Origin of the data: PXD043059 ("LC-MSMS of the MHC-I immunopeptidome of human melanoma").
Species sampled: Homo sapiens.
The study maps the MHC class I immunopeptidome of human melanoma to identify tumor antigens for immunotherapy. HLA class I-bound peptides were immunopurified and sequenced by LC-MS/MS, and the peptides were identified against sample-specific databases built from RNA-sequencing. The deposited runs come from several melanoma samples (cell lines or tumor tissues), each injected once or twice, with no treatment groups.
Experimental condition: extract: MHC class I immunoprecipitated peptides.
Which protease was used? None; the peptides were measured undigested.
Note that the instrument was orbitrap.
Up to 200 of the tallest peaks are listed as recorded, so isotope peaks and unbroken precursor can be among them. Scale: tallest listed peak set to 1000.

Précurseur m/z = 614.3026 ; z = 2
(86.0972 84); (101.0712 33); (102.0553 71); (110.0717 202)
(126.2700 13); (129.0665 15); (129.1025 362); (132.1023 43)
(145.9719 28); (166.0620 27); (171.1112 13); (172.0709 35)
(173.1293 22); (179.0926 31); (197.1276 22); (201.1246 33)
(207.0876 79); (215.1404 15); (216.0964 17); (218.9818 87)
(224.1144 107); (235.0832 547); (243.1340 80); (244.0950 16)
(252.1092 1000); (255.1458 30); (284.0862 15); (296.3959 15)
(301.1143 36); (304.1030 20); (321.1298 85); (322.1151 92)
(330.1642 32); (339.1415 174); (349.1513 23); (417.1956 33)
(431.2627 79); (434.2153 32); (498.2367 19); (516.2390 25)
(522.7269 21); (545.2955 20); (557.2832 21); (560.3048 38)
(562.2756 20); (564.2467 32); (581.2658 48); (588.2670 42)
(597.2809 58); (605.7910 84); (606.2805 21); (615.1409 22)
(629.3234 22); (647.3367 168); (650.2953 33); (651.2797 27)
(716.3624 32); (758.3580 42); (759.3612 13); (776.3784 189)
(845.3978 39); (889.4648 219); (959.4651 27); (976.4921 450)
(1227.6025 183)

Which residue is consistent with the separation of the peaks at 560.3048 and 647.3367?
The distance between the peaks is 87.0319, which fits the residue mass of serine (S), 87.0320.

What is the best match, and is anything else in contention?
NHSIESKGNEI (confidence 99%)

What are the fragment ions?
imm. L/I at 86.0972, imm. E at 102.0553, imm. H at 110.0717, y1 at 132.1023, internal-GN at 172.0709, internal-SI-CO at 173.1293, internal-SI at 201.1246, internal-NE-CO at 216.0964, a2 at 224.1144, b2-NH3 at 235.0832, y2-H2O at 243.1340, internal-NE at 244.0950, b2 at 252.1092, internal-GNE at 301.1143, b3-H2O at 321.1298, b3-NH3 at 322.1151, internal-SIE at 330.1642, b3 at 339.1415, internal-SIES at 417.1956, b4-H2O at 434.2153, y10²⁺ at 557.2832, y5 at 560.3048, b5-NH3 at 564.2467, b5 at 581.2658, p-NH3²⁺ at 605.7910, y6-H2O at 629.3234, y6 at 647.3367, b6-H2O at 650.2953, b6-NH3 at 651.2797, y7 at 776.3784, y8 at 889.4648, y9-NH3 at 959.4651, y9 at 976.4921, p at 1227.6025

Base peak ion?
mz=252.1092; ion=b2; description=the first 2 residues (NH), charge 1+

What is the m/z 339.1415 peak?
m/z 339.1415 is assigned as b3, that is, the first 3 residues (NHS), charge 1+.

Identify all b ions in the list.
b2, b3 and b5.